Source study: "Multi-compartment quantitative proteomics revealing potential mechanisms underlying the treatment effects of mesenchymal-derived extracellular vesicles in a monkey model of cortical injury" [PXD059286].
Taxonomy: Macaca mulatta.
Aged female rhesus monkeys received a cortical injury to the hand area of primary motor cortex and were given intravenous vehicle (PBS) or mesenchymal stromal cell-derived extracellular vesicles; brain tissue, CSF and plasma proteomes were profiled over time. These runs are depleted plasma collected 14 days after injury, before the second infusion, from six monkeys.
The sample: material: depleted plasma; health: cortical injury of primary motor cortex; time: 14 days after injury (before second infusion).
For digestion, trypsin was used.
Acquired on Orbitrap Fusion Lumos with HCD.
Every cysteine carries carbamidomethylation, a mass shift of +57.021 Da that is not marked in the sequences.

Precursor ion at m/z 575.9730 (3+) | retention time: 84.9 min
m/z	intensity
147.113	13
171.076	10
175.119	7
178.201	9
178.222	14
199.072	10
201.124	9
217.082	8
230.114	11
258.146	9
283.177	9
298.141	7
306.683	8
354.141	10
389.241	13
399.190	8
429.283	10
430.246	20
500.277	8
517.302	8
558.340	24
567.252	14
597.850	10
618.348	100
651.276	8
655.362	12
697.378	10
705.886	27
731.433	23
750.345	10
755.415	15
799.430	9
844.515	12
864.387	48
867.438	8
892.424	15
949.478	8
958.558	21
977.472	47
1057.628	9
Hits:
1. ESVTDHVNLITQLEK | very strong, 99%
PTMs: none; Molecular formula: C74H124N20O27; Calculated monoisotopic mass: 1724.8945 Da; Precursor error: +1.6 ppm; Share of listed intensity explained: 74%; Bonds covered: 12 of 14; Protein match: Pentraxin family member (APCS, F7H1V9); Location: 33-47; Taxon: Macaca mulatta; Order not fixed by the main ion series: E1-S2, L13-E14
Fragment assignments:
| m/z | ion |
|---|---|
| 147.113 | y1 |
| 389.241 | y3 |
| 517.302 | y4 |
| 618.348 | y5 |
| 731.433 | y6 |
| 844.515 | y7 |
| 958.558 | y8 |
| 1057.628 | y9 |
| 597.850 | y10 2+ |
| 655.362 | y11 2+ |
| 705.886 | y12 2+ |
| 755.415 | y13 2+ |
| 217.082 | b2 |
| 258.146 | y2-H2O |
| 500.277 | y4-NH3 |
| 697.378 | y12-NH3 2+ |
| 199.072 | b2-H2O |
| 298.141 | b3-H2O |
| 399.190 | b4-H2O |
| 651.276 | b6-H2O |
| 750.345 | b7-H2O |
| 864.387 | b8-H2O |
| 977.472 | b9-H2O |
| 201.124 | internal VT |
| 230.114 | internal TQ |
| 354.141 | internal TDH |